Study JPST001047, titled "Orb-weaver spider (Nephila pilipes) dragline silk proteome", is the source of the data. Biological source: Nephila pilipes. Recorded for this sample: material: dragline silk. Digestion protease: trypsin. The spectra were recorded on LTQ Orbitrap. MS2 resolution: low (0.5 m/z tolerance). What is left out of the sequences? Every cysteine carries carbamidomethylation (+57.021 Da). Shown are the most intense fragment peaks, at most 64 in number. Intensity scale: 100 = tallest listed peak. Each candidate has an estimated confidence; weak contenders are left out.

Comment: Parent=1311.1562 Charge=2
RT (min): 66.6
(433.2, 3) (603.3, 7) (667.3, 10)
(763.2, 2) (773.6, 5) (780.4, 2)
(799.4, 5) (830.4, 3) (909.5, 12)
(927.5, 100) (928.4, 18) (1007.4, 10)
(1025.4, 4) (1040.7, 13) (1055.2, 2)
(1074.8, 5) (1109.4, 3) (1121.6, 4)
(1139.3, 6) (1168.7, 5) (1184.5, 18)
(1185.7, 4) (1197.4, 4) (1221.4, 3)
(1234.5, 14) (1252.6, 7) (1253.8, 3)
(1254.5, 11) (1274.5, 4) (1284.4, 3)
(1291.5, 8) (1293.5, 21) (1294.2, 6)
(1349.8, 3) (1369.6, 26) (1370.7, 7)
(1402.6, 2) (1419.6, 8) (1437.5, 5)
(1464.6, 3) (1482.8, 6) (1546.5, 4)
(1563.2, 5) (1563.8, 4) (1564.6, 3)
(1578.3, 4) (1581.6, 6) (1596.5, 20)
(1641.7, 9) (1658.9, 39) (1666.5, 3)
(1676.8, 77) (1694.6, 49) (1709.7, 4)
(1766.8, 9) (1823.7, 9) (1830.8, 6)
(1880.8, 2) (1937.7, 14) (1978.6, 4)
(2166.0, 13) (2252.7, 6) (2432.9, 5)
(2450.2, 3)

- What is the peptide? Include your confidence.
  GGGGGGIGGNGGGGINLGGAGSLPGGLGLGDGGK
Posterior probability: 99%

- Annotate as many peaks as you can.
  433.2  y5
603.3  y7
667.3  b10-NH3
780.4  b12-H2O
830.4  y10
909.5  y11-H2O
927.5  y11
928.4  y11 isotope
1007.4  b15-H2O
1025.4  b15
1040.7  y12
1055.2  y26 2+
1109.4  y13-H2O
1139.3  b16
1168.7  y29 2+
1184.5  y14
1234.5  b17-H2O
1252.6  b17
1253.8  b17 isotope
1254.5  y32 2+
1291.5  b18-H2O
1369.6  y17
1370.7  y17 isotope
1419.6  b20-H2O
1437.5  b20
1464.6  y18-H2O
1482.8  y18
1563.8  b22-H2O
1581.6  b22
1596.5  y19
1676.8  b23-H2O
1694.6  b23
1709.7  y20
1766.8  y21
1823.7  y22
1830.8  b25-H2O
1880.8  y23
1937.7  y24
2166.0  y27
2450.2  y31

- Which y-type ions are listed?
  y5, y7, y10, y11, y12, y14, y17, y18, y19, y20, y21, y22, y23, y24, y26, y27, y29, y31 and y32.

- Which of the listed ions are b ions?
  b15, b16, b17, b20, b22 and b23.

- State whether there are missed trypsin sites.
  Missed cleavages: none.